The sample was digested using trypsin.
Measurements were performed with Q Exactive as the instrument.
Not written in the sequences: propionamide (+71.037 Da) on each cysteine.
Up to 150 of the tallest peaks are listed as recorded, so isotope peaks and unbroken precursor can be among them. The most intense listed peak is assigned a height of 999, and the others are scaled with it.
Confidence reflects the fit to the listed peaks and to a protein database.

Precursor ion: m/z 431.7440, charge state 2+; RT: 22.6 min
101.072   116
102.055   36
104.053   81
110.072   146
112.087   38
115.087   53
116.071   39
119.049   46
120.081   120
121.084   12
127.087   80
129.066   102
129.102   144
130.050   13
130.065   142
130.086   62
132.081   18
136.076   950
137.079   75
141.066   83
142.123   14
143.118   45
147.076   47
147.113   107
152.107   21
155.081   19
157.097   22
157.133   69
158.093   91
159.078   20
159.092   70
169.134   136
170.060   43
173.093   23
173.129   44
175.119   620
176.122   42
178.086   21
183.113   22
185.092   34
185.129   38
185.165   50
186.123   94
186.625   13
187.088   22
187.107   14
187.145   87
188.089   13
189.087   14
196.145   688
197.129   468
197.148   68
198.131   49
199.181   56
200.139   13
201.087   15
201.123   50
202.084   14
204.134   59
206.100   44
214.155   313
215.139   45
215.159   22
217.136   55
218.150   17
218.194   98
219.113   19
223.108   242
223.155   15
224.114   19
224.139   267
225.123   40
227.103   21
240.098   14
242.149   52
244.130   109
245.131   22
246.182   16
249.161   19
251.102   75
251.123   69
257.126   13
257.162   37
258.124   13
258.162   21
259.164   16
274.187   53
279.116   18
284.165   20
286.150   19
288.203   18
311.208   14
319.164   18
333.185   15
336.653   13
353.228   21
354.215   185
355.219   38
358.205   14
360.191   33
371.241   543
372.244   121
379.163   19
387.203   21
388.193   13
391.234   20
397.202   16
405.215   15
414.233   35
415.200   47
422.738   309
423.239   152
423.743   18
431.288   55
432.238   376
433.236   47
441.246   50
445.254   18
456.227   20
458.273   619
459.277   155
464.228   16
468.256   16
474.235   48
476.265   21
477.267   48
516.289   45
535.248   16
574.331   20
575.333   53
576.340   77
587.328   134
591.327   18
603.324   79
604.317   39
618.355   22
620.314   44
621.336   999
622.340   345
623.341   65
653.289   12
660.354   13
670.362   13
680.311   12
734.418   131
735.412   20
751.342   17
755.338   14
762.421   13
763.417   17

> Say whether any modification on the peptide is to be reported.
No reportable modification.

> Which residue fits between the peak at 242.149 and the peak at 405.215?
Difference 163.066, in line with tyrosine (Y) (residue mass 163.063).

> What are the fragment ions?
175.119 (y1), 274.187 (y2), 371.241 (y3), 458.273 (y4), 621.336 (y5), 734.418 (y6), 242.149 (b2), 405.215 (b3), 158.093 (y1-NH3), 257.162 (y2-NH3), 353.228 (y3-H2O), 354.215 (y3-NH3), 441.246 (y4-NH3), 603.324 (y5-H2O), 224.139 (b2-H2O), 225.123 (b2-NH3), 387.203 (b3-H2O), 474.235 (b4-H2O), 670.362 (b6-H2O), 101.072 (a1), 214.155 (a2), 422.738 (parent-H2O 2+), 157.097 (internal-SP-CO), 169.134 (internal-PV-CO), 185.092 (internal-SP), 197.129 (internal-PV), 223.108 (internal-YS-CO), 251.102 (internal-YS), 112.087 (R-NH3 immonium), 136.076 (Y immonium), 137.079 (Y immonium isotope), 176.122 (y1 isotope), 198.131 (internal-PV isotope), 215.159 (a2 isotope), 224.114 (internal-YS-CO isotope), 355.219 (y3-NH3 isotope), 372.244 (y3 isotope), 423.239 (parent-H2O 2+ isotope), 423.743 (parent-H2O 2+ 2nd isotope), 459.277 (y4 isotope), 622.340 (y5 isotope), 623.341 (y5 2nd isotope)

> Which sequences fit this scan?
QLYSPVR
Chance of being right: 99%
Other contenders: none in contention

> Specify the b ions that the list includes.
b2 and b3.

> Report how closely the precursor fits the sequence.
A theoretical m/z of 431.7427 puts the error at +3.0 ppm.